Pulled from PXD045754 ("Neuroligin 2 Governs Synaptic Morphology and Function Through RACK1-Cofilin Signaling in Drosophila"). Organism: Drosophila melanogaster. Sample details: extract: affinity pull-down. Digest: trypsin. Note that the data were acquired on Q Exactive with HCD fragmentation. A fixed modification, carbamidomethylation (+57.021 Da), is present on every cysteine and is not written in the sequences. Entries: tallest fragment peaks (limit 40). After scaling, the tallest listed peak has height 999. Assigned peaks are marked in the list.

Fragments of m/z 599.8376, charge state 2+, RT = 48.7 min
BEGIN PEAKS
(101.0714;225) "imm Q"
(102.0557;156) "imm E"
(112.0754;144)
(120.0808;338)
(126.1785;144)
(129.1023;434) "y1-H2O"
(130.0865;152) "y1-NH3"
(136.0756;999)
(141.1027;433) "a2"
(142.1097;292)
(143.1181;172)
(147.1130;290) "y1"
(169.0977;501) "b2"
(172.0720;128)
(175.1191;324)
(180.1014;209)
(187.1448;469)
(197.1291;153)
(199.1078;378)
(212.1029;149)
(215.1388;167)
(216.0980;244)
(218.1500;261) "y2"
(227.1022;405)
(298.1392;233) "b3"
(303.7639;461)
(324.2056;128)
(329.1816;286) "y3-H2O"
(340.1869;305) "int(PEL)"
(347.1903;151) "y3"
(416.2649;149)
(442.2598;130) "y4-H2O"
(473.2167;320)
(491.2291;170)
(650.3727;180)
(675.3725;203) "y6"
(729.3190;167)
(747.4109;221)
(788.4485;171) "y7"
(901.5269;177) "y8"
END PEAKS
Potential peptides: {"APELLSQIEAK": "confident, 99%"}
Modifications: none
Calculated mass: 1197.6605 Da
Precursor error: +0.1 ppm
Matched intensity: 39%
Backbone bonds with an ion: 7 of 10
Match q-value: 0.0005
Precursor neutral mass: 1197.661 Da